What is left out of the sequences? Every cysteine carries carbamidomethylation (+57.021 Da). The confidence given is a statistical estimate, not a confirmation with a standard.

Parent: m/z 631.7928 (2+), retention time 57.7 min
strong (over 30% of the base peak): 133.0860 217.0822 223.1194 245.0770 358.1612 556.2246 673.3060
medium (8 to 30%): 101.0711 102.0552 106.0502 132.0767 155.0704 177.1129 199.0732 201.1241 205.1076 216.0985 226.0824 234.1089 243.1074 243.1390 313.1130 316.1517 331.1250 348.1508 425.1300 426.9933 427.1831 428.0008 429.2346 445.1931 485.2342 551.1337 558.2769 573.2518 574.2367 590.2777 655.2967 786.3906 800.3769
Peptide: DELSEVLENQS
Confidence: very strong, 99%
Mods: none; Chemical formula: C51H83N13O24; Precursor mass error: +2.9 ppm; Intensity explained: 70%; Species: Homo sapiens; Residues the ladder does not order: D1-E2
Fragment matches: [(106.05, "y1"), (234.11, "y2"), (348.15, "y3"), (590.28, "y5"), (245.08, "b2"), (358.16, "b3"), (445.19, "b4"), (574.24, "b5"), (673.31, "b6"), (786.39, "b7"), (216.10, "y2-18"), (331.13, "y3-17"), (573.25, "y5-17"), (800.38, "y7-18"), (427.18, "b4-18"), (556.22, "b5-18"), (655.30, "b6-18"), (217.08, "a2"), (201.12, "int. LS"), (243.11, "int. NQ"), (316.15, "int. SEV"), (429.23, "int. LSEV"), (485.23, "int. LENQ"), (101.07, "Imm-Q"), (102.06, "Imm-E")]

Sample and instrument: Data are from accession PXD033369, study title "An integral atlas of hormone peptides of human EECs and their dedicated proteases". The origin of the sample is Homo sapiens. Sample conditions: genotype: wild type. The analysis was done without digesting the sample with a protease. Source instrument: Orbitrap Exploris 480.